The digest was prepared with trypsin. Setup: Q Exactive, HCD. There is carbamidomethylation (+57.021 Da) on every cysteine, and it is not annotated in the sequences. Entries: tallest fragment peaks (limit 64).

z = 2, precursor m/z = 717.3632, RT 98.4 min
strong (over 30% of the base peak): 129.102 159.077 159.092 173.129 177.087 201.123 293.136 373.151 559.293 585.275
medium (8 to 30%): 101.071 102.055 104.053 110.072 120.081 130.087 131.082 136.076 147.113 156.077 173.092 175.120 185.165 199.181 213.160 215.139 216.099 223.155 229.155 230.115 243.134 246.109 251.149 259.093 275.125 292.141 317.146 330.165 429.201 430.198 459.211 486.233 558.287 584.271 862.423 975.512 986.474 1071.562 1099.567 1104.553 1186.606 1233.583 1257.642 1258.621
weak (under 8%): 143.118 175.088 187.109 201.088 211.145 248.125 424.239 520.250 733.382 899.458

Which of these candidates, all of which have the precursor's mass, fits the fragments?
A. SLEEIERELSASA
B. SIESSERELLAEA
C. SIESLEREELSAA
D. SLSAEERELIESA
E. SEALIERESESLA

Answer: A
Count of matched b and y ions: 14 for A, 4 for B, 6 for C, 4 for D and 0 for E.

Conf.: 0.99
Peaks accounted for: [(102.055, "immonium E"), (159.077, "y2-H2O"), (173.129, "a2"), (177.087, "y2"), (201.123, "b2"), (230.115, "y3-H2O"), (246.109, "internal SAS"), (248.125, "y3"), (317.146, "y4-H2O"), (330.165, "b3"), (459.211, "b4"), (733.382, "y7"), (862.423, "y8"), (975.512, "y9"), (986.474, "b8"), (1071.562, "a9"), (1099.567, "b9"), (1104.553, "y10"), (1186.606, "b10"), (1233.583, "y11"), (1257.642, "b11")]